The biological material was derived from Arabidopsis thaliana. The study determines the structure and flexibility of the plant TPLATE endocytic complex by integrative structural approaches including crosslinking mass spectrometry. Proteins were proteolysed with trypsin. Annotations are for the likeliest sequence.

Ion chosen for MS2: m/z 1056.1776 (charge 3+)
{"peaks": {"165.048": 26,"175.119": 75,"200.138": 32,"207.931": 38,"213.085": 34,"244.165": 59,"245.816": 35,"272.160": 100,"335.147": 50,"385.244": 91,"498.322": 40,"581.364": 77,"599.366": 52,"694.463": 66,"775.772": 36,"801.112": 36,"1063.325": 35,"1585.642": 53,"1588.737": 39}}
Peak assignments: 175.12 [y1]; 213.09 [internal-DP]; 244.17 [a2]; 272.16 [b2]; 335.15 [y2]; 385.24 [b3]; 498.32 [b4]; 581.36 [b5-H2O]; 599.37 [b5]; 1585.64 [y13]
Putative peptide: [+57.0215]-TLLITILAASSDPDLSDTDDDFVENIC[+57.0215]R
Chance of being right: 40%